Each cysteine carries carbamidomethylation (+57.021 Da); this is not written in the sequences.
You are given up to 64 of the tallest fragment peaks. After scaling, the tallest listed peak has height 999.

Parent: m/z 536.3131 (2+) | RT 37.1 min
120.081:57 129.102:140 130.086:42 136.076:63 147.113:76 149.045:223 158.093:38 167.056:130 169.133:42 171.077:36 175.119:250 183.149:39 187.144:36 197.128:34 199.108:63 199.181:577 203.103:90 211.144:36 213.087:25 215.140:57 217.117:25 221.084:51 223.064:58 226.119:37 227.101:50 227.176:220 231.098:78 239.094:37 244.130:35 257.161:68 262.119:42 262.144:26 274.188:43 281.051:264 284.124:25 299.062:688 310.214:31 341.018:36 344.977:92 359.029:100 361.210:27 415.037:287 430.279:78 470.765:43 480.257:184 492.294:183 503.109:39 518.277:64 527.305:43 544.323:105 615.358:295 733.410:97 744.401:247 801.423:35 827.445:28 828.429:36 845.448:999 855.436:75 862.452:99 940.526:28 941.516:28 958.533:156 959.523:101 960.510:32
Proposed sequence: ILTEANGVVR
Confidence in the match: 0.99
Cleavages seen: 8 of 9 | Measured neutral mass: 1070.612 Da | Order taken from the database: G7-V8
Fragment ions:
175.119 y1+ +R
274.188 y2+ +V
430.279 y4+ +GV
544.323 y5+ +N
615.358 y6+ +A
744.401 y7+ +E
845.448 y8+ +T
958.533 y9+ +L
227.176 b2+ +IL
158.093 y1-NH3+
257.161 y2-NH3+
827.445 y8-H2O+
828.429 y8-NH3+
940.526 y9-H2O+
470.765 y9-H2O++
310.214 b3-H2O+
199.181 a2+
527.305 p-H2O++
187.144 internal-LT-CO
197.128 internal-LT-H2O
203.103 internal-TE-CO
213.087 internal-TE-H2O
215.140 internal-LT
231.098 internal-TE

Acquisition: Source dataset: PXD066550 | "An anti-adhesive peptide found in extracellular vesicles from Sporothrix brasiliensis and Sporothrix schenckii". Taxon: Sporothrix sp. Proteolysis: trypsin. The instrument was Orbitrap Exploris 480, and the fragmentation method was HCD.